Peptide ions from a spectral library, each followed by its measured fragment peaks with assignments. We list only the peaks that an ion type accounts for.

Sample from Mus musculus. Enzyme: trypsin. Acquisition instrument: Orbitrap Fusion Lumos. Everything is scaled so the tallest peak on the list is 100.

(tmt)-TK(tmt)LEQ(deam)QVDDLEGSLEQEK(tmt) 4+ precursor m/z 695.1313
    102.055 10.0 "E immonium"
    201.123 4.9 "internal SL"
    215.139 4.7 "internal LE-CO"
    230.170 28.2 "tag ion"
    243.134 10.3 "internal LE"
    258.108 4.7 "internal Q(deam)Q"
    308.187 9.4 "y3-H2O^2+"
    376.276 74.9 "y1"
    465.804 9.4 "b4^2+"
    487.308 9.8 "y2-H2O"
    505.318 57.0 "y2"
    530.326 11.8 "b5^2+"
    594.355 48.4 "b6^2+"
    615.367 4.4 "y3-H2O"
    616.350 18.7 "y3-NH3"
    633.377 51.4 "y3"
    643.890 47.3 "b7^2+"
    701.403 32.3 "b8^2+"
    744.409 11.5 "y4-H2O"
    745.400 5.1 "y4-NH3"
    749.912 7.3 "b9-H2O^2+"
    750.411 8.4 "b9-H2O^2+ iso1"
    758.917 100.0 "b9^2+"
    762.419 39.1 "y4"
    806.452 4.3 "b10-H2O^2+"
    815.459 39.2 "b10^2+"
    871.472 4.2 "b11-NH3^2+"
    875.504 5.4 "y5"
    879.979 24.4 "b11^2+"
    899.983 3.5 "b12-NH3^2+"
    908.490 23.6 "b12^2+"
    930.603 3.2 "b4"
    943.001 47.5 "b13-H2O^2+"
    952.006 24.5 "b13^2+"
    999.541 4.2 "b14-H2O^2+"
    1019.556 4.4 "y7"
    1059.645 4.4 "b5"
    1073.069 5.0 "b15^2+"
    1187.703 7.6 "b6"
    1286.771 8.3 "b7"
Confidence in the match: almost certain, 98%